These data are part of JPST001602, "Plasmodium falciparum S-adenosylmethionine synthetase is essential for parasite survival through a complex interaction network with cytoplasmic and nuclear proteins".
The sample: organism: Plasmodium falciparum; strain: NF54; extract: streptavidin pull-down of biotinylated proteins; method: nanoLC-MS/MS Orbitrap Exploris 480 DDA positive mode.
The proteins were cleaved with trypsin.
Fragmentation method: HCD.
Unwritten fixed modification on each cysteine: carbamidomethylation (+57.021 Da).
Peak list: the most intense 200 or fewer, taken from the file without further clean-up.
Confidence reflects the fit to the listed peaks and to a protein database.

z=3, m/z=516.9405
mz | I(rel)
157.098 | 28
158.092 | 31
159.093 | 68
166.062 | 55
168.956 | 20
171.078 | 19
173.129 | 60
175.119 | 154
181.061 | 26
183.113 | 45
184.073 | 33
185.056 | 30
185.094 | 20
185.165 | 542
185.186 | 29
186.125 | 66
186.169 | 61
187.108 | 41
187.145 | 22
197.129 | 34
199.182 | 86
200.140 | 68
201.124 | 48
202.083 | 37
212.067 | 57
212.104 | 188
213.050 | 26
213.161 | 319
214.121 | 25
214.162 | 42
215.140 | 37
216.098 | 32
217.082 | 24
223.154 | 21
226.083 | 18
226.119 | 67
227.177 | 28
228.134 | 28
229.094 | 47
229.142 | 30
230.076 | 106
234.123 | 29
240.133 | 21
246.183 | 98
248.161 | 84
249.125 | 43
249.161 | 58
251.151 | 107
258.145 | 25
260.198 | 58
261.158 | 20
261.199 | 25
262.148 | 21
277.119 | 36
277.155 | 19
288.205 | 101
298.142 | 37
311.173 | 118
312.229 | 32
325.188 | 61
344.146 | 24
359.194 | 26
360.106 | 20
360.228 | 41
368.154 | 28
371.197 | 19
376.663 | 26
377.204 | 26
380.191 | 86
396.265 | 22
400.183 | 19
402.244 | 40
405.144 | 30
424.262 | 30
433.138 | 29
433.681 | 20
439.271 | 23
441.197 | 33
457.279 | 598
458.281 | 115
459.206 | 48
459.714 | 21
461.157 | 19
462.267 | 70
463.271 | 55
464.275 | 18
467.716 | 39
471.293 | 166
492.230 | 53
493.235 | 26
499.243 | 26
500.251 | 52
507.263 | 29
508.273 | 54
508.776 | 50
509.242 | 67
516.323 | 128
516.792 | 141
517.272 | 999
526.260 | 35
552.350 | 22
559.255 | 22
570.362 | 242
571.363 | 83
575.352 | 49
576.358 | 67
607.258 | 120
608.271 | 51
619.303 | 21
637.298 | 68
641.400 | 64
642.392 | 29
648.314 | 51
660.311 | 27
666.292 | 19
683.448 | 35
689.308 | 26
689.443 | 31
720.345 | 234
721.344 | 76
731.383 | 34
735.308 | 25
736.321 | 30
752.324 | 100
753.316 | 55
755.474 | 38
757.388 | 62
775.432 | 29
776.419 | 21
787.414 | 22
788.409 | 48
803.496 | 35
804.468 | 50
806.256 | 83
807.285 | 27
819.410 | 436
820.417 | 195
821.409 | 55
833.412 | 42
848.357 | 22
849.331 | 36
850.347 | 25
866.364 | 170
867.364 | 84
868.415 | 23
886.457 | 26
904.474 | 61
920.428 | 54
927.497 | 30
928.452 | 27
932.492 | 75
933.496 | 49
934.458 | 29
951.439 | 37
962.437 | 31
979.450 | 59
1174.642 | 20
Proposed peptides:
* IHEEQDNILPNVK (firm, 99%)
Calculated monoisotopic mass: 1547.7944 Da
Share of listed intensity explained: 22%
Bonds covered: 10 of 12
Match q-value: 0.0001
Order not fixed by the main ion series: I1-H2, V12-K13
Peak assignments: a2 = 223.15, y4^2 = 229.14, y2 = 246.18, b2 = 251.15, int. PNV = 311.17, int. LPN = 325.19, y3 = 360.23, b6-NH3^2 = 368.15, b6^2 = 376.66, b3 = 380.19, b7^2 = 433.68, y4-H2O = 439.27, y4 = 457.28, y4 13C = 458.28, b4 = 509.24, y5 = 570.36, y5 13C = 571.36, b5 = 637.30, y6 = 683.45, b6-NH3 = 735.31, b6 = 752.32, b7-H2O = 848.36, b7-NH3 = 849.33, b7 = 866.36, b7 13C = 867.36, b8-NH3 = 962.44, b8 = 979.45
Probable second peptide in the scan: VLVLDDETK (2+), giving b2 = 213.16, y2 = 248.16, b3 = 312.23, y3 = 377.20, y4 = 492.23, y5 = 607.26, y6 = 720.35, y7 = 819.41, y8 = 932.49